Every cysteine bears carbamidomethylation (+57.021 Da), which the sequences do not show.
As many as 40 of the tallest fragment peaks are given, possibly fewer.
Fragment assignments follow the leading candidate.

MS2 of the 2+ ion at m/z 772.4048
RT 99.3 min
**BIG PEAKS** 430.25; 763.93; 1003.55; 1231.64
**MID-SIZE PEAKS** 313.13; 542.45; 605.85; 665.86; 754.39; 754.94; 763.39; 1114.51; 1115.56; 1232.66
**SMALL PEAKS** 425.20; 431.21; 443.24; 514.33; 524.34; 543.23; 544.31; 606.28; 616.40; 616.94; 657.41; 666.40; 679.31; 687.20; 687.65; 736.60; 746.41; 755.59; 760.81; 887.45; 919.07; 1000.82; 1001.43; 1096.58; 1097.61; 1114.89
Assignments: 430.25 y4+, 887.45 y8+, 605.85 y11++, 679.31 y12++, 431.21 b4+, 544.31 b5+, 657.41 b6+, 1001.43 b9+, 1114.51 b10+, 754.39 b7-H2O+, 1096.58 b10-H2O+ or y10-NH3+, 763.39 precursor-H2O++
Ranked matches:
1. ADFPILDQTLPSAR	99%
PTMs: none
Elemental formula: C69H110N18O22
Calculated monoisotopic mass: 1542.8042 Da
Mass error: -5.9 ppm
Cleavages seen: 7 of 13
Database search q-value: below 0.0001
Source protein: cysteine desulfurase (AB1Y20_012386, A0AB34IPJ2)
Location: 30-43
Protein's organism: Prymnesium parvum
Observed mass: 1542.795 Da

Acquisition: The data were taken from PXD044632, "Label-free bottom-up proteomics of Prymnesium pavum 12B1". The sample was obtained from Prymnesium parvum. Enzyme: trypsin. Mass spectrometer: Orbitrap Fusion. Fragmentation method: CID. Fragments were measured at unit resolution, so match them within 0.5 m/z.